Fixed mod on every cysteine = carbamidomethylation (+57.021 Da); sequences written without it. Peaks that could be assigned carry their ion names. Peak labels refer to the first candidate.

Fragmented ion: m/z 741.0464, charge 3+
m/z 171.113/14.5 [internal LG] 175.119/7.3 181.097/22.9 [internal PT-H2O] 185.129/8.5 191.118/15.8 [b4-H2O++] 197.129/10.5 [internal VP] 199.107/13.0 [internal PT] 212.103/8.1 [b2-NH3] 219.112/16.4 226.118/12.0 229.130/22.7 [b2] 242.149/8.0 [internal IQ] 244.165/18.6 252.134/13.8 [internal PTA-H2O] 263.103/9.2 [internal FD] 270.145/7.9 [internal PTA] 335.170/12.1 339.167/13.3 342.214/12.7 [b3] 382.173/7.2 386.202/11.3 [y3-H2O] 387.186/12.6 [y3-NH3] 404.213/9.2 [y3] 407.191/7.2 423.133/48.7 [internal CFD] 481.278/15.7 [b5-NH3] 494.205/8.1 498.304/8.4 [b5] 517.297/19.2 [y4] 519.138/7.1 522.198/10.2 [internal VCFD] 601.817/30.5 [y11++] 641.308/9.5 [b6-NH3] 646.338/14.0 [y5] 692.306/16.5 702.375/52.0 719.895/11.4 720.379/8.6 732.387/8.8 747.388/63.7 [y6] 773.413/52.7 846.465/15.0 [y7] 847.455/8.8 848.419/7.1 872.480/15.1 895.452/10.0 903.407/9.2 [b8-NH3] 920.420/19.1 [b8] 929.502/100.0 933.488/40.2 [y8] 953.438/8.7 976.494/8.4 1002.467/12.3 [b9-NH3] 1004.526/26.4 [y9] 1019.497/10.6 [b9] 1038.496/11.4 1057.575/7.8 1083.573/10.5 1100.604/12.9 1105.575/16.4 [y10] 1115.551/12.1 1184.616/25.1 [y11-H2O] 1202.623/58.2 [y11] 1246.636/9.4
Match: (carb)-GKLGVCFDVPTASVTEIQEK
Confidence: secure, 99%
Other candidates: nothing close
Molecular formula: C96H157N25O33S | Calculated mass: 2220.1096 Da | Mass error: +3.5 ppm

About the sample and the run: Material from Homo sapiens was analysed. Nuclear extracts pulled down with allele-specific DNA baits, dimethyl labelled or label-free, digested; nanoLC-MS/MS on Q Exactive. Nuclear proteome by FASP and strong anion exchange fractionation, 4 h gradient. Sample details: strain: LoVo. Proteins were proteolysed with trypsin. For these spectra the fragmentation method was HCD.